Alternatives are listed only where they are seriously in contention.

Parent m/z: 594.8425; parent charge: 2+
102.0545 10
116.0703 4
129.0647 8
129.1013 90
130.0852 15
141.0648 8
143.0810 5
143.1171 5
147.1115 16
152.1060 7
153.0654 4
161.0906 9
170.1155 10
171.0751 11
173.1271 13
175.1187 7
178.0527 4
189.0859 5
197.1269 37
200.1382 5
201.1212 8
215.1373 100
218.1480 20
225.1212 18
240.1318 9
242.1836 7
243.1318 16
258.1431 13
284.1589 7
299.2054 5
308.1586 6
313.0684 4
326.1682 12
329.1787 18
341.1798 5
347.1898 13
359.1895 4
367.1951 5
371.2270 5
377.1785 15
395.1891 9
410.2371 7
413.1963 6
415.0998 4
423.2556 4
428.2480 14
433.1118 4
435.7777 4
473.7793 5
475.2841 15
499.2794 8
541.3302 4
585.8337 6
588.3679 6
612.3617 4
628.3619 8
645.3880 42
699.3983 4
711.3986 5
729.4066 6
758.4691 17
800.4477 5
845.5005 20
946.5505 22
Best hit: ELTSLGLKEAK, confident, 99%
Modifications: none | Elemental formula: C52H93N13O18 | Theoretical neutral mass: 1187.6762 Da | Precursor error: -4.8 ppm | Explained intensity: 72% | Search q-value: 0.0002 | Protein match: Large ribosomal subunit protein bL12 (rplL, P41102) | Order not shown by the fragments: E1-L2
Labelled peaks: a1 102.0545 | y1-H2O 129.1013 | y1-NH3 130.0852 | y1 147.1115 | internal TS-CO 161.0906 | internal TS-H2O 171.0751 | internal TS 189.0859 | y2-H2O 200.1382 | y2-NH3 201.1212 | a2 215.1373 | y2 218.1480 | b2-H2O 225.1212 | internal KE-H2O 240.1318 | internal LK 242.1836 | b2 243.1318 | internal KE 258.1431 | internal GLK 299.2054 | b3-H2O 326.1682 | y3-H2O 329.1787 | y3 347.1898 | internal TSLG 359.1895 | y7-NH3²⁺ 371.2270 | b4-H2O 413.1963 | y8²⁺ 423.2556 | internal GLKE 428.2480 | y9²⁺ 473.7793 | y4 475.2841 | precursor-H2O²⁺ 585.8337 | y5 588.3679 | y6-NH3 628.3619 | y6 645.3880 | y7 758.4691 | y8 845.5005 | y9 946.5505

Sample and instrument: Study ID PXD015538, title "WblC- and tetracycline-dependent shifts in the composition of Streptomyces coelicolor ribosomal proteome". The sample was prepared from Streptomyces coelicolor A3(2). Recorded for this sample: strain: A3(2); material: 70S ribosome fraction; genotype: wild type; treatment: untreated. Digestion protease: trypsin. How were the spectra acquired? On Q Exactive, using HCD.